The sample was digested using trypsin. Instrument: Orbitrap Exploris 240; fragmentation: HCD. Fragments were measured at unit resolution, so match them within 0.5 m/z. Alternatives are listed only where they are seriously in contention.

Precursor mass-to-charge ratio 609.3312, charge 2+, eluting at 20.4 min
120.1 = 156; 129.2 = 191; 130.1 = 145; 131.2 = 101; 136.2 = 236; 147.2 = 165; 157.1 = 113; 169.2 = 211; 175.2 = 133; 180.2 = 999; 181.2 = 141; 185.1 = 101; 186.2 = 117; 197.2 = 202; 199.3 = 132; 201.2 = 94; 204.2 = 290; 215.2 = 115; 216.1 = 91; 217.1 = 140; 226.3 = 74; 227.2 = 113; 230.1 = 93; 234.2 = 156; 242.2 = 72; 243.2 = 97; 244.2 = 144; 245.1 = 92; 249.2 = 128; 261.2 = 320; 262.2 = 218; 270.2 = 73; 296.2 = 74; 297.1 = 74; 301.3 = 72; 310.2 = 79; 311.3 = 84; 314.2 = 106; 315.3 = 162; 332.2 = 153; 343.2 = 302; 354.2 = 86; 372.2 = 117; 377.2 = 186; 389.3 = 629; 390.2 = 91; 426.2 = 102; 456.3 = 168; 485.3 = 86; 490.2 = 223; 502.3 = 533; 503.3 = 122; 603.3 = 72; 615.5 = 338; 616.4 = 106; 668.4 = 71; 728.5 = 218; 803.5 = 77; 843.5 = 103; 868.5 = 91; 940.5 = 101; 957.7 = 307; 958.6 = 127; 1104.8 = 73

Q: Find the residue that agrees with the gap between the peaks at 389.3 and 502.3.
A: A difference of 113.0 is observed; it matches leucine or isoleucine (L/I), residue mass 113.1.

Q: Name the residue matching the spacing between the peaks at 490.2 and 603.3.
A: Gap 113.1: leucine or isoleucine (L/I), residue mass 113.1.

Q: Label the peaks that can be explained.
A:
147.2 → y1+ +K
204.2 → y2+ +G
332.2 → y3+ +Q
389.3 → y4+ +G
502.3 → y5+ +L
615.5 → y6+ +I
728.5 → y7+ +I
843.5 → y8+ +D
957.7 → y9+ +N
1104.8 → y10+ +M[Oxidation]
261.2 → b2+ +IM[Oxidation]
490.2 → b4+ +ND
603.3 → b5+ +I
129.2 → y1-H2O+
186.2 → y2-H2O+
314.2 → y3-H2O+
315.3 → y3-NH3+
372.2 → y4-NH3+
485.3 → y5-NH3+
940.5 → y9-NH3+
243.2 → b2-H2O+
868.5 → b8-H2O+
390.2 → y4+ isotope
503.3 → y5+ isotope
616.4 → y6+ isotope
958.6 → y9+ isotope

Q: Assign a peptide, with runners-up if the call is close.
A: IM[Oxidation]NDIILGQGK
Confidence: 99%
Close rivals: none

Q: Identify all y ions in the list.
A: y1, y2, y3, y4, y5, y6, y7, y8, y9 and y10.

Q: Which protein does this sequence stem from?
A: Larval-specific very high density lipoprotein precursor (726182, A0A7M6UWP8), residues 1022 to 1032.

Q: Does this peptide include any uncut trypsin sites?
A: Count: 0.

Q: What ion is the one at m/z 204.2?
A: The ion observed at m/z 204.2 is y2+. It represents the last 2 residues (GK), charge 1+.